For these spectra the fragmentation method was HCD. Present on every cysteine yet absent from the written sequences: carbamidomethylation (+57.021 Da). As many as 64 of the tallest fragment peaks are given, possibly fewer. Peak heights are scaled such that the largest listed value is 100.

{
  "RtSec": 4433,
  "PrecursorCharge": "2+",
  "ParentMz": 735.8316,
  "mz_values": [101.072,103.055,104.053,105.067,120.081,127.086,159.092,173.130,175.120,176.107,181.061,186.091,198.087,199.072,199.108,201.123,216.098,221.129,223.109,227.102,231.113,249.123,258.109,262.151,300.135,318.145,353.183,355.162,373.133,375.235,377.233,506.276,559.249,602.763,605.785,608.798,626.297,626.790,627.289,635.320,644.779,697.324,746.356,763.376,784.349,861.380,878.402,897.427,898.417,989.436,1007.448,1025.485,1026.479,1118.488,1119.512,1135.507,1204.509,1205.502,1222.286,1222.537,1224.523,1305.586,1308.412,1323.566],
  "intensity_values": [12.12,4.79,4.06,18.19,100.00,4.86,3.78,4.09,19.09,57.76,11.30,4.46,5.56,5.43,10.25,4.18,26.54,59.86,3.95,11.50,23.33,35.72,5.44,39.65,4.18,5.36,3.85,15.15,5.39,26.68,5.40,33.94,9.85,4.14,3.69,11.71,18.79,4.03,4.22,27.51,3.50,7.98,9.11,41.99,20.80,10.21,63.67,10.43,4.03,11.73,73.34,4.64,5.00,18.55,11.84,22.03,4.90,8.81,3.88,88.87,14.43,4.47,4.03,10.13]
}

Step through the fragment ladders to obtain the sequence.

Charge 2+ and m/z 735.8316 put the neutral mass of the precursor at 1469.649 Da.

y series from the C-terminal end, starting value H2O + H+ (19.018):
y1 175.120: +156.102 = R
y2 262.151: +87.031 = S
y3 375.235: +113.084 = L/I
y4 506.276: +131.041 = M
y5 635.320: +129.044 = E
y6 763.376: +128.056 = Q
y7 878.402: +115.026 = D
y8 1007.448: +129.046 = E
y9 1135.507: +128.059 = Q
y10 1222.537: +87.030 = S
The last y ion falls 248.12 short of MH+, which corresponds to a mass that would fit F + T

Sequence with mass gaps: <248.12>SQEDQEMLSR. L stands for leucine or isoleucine, which have the same mass.

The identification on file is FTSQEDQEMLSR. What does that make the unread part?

248.12: FT, 248.116 by calculation
Whole peptide: calculated 1469.646 Da, measured 1469.649.

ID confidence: 99%
Peaks accounted for:
mz,ion
175.120,y1
262.151,y2
375.235,y3
506.276,y4
635.320,y5
763.376,y6
878.402,y7
1007.448,y8
1135.507,y9
1222.537,y10
249.123,b2
746.356,y6-NH3
861.380,y7-NH3
989.436,y8-H2O
1118.488,y9-NH3
559.249,y9-H2O 2+
1205.502,y10-NH3
602.763,y10-H2O 2+
231.113,b2-H2O
318.145,b3-H2O
221.129,a2
173.130,internal LS-CO
198.087,internal SQ-H2O
201.123,internal LS
216.098,internal SQ
258.109,internal QE
373.133,internal QED
101.072,immonium Q
104.053,immonium M
120.081,immonium F